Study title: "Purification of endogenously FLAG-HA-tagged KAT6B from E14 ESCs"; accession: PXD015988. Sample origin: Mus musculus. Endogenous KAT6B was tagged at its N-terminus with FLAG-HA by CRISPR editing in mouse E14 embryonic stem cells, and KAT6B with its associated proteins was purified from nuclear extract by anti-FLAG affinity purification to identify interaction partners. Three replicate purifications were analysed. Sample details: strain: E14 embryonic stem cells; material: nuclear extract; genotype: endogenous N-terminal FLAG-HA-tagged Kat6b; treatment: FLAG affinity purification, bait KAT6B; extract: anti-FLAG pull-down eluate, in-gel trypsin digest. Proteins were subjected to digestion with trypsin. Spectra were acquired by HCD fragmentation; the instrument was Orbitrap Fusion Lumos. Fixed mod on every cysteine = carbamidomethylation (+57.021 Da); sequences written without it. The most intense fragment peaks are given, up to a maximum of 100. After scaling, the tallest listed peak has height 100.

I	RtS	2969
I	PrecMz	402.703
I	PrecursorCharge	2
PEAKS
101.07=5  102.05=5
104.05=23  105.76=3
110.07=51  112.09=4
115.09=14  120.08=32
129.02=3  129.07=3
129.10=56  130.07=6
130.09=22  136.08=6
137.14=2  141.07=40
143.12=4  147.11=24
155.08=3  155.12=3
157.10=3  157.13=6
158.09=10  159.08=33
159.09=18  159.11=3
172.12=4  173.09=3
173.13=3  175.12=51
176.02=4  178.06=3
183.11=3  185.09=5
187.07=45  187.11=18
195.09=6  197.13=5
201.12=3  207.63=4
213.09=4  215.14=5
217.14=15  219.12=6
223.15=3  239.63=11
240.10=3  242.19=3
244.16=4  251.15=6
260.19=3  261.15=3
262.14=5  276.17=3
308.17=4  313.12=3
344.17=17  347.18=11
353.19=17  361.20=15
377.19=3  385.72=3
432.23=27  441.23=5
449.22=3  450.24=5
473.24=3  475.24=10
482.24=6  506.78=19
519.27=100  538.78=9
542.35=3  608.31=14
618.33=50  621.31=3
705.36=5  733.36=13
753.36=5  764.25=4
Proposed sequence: ADVSAWR, probability 0.99
Modified residues: none
Calculated mass: 803.3926 Da
Organism: Mus musculus
Stretches of unproven order: none
Annotation: y(1) at 175.12, y(2) at 361.20, y(3) at 432.23, y(4) at 519.27, y(5) at 618.33, y(6) at 733.36, b(2) at 187.07, y(1)-NH3 at 158.09, y(2)-NH3 at 344.17, a(2) at 159.08, imm(R-NH3) at 112.09, imm(W) at 159.09